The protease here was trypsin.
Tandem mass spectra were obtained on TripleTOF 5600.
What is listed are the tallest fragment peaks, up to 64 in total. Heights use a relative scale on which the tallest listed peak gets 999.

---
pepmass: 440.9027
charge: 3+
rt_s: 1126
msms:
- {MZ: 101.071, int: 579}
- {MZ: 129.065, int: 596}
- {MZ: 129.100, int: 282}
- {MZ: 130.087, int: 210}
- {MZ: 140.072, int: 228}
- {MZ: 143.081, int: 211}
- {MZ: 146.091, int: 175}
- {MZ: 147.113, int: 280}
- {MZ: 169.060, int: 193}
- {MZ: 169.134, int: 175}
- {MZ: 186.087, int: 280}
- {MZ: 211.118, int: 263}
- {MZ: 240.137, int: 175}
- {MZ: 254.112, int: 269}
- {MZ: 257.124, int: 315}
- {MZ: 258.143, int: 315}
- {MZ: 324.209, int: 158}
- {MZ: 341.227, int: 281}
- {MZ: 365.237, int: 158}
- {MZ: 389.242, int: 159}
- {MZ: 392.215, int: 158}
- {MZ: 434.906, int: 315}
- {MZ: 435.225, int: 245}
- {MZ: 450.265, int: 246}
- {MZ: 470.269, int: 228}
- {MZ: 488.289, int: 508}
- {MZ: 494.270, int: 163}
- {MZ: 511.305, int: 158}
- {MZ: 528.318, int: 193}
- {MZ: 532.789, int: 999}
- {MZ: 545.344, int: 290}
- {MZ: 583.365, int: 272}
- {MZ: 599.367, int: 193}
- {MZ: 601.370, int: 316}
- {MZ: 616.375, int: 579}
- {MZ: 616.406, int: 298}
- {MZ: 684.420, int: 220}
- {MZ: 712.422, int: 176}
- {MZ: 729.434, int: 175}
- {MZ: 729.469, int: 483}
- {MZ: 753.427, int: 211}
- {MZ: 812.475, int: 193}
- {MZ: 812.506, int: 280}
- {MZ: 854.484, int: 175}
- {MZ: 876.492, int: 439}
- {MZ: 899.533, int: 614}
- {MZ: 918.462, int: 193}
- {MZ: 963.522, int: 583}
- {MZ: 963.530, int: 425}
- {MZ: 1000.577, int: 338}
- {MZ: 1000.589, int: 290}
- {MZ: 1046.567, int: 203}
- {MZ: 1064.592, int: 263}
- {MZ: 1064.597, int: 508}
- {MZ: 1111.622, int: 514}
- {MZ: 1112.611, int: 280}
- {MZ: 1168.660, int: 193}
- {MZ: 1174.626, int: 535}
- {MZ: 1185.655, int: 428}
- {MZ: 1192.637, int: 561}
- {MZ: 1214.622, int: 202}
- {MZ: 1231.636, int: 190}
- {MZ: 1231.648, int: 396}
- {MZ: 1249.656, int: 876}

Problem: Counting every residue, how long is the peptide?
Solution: 12 residues long.

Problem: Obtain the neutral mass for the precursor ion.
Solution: 1319.686 Da; that is (m/z − 1.00728) times 3.

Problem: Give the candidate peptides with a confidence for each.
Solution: AGQTSM(+15.99)IARLEK, 0.99

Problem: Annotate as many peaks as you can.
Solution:
532.789	y9^2
1249.656	y11
899.533	y8-CH4SO
129.065	b2
101.071	a2
616.375	y5
1192.637	y10
1174.626	y10-H2O
729.469	y6
876.492	y7
1185.655	y11-CH4SO
963.530	y8
1231.648	y11-H2O
1000.577	y9-CH4SO
257.124	b3
258.143	y2-H2O
434.906	precursor-H2O^3
545.344	y4
341.227	int IAR
147.113	y1
186.087	int GQ
1064.592	y9
435.225	precursor-NH3^3
470.269	int ARLE
130.087	y1-NH3
1046.567	y9-H2O
528.318	y4-NH3
712.422	y6-NH3
389.242	y3
365.237	y6^2

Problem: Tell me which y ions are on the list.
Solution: y1, y3, y4, y5, y6, y7, y8, y9, y10 and y11.